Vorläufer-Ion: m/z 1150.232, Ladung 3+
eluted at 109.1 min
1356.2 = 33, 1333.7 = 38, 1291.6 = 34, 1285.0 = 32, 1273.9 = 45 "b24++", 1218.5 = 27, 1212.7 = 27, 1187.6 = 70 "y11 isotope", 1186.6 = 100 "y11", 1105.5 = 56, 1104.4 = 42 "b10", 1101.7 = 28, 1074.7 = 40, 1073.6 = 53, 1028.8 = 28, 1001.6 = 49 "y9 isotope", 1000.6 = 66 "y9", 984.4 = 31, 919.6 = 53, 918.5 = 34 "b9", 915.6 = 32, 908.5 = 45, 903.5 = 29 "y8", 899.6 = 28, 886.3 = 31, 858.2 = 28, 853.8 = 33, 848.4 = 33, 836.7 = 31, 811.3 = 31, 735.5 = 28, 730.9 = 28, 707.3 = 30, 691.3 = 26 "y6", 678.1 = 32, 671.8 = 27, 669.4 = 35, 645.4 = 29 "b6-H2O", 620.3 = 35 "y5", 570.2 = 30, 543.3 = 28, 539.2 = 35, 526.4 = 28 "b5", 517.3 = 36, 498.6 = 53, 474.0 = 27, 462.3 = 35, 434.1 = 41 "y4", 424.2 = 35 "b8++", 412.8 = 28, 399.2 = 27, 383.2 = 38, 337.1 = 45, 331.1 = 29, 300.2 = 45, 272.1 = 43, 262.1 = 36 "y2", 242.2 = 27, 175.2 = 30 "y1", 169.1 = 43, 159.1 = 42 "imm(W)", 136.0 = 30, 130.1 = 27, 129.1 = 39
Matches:
1. SPLVEHALAWLEDNFPSDVAAGEPVLAWGDSR (good)
Monoisotopic mass: 3447.6735 Da
Explained intensity: 31%
Observed mass: 3447.674 Da

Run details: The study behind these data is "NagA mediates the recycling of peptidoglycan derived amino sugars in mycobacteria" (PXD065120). Source species: Mycolicibacterium smegmatis. Sample conditions: material: whole cells; medium: Middlebrook 7H9; time: mid-exponential phase (OD600 0.8); genotype: nagA deletion mutant. The digestion used trypsin. Data were collected on Orbitrap Fusion. Fragment tolerance: 0.5 m/z.